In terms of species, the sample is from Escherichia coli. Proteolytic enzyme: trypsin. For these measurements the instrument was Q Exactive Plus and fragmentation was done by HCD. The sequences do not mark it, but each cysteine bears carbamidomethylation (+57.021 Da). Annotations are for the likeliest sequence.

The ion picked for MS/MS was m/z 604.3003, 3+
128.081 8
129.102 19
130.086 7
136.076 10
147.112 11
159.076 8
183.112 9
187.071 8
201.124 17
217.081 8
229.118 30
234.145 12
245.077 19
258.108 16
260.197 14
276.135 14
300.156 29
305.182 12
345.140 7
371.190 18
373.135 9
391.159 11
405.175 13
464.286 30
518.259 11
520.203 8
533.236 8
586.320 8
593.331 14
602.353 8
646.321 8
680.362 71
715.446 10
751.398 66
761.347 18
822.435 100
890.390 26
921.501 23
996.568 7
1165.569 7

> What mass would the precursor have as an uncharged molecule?
1809.879 Da; that is (m/z − 1.00728) times 3.

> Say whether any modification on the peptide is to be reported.
No, nothing to report.

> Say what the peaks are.
147.112 y1 +K; 260.197 y2 +L; 464.286 y4 +GF; 593.331 y5 +E; 680.362 y6 +S; 751.398 y7 +A; 822.435 y8 +A; 921.501 y9 +V; 1165.569 y11 +DE; 229.118 b2 +ID; 300.156 b3 +A; 371.190 b4 +A; 518.259 b5 +F; 646.321 b6 +Q; 761.347 b7 +D; 890.390 b8 +E; 129.102 y1-H2O; 130.086 y1-NH3; 201.124 a2; 159.076 int(AS); 187.071 int(DA); 217.081 int(SE); 245.077 int(DE); 258.108 int(DAA); 276.135 int(FQ); 345.140 int(ASEG); 373.135 int(QDE); 391.159 int(FQD); 405.175 int(DAAF); 520.203 int(FQDE)

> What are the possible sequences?
IDAAFQDEVAASEGFLK
Confidence: 0.99
Other contenders: none close

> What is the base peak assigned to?
The ion y8 accounts for m/z 822.435: the last 8 residues (AASEGFLK), charge 1+.

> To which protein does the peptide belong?
Histidine-binding periplasmic protein (hisJ, P0AEU2), residues 177 to 193.

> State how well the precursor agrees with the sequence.
Theoretical m/z = 604.3001, thus error = +0.3 ppm.

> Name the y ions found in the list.
y1, y2, y4, y5, y6, y7, y8, y9 and y11.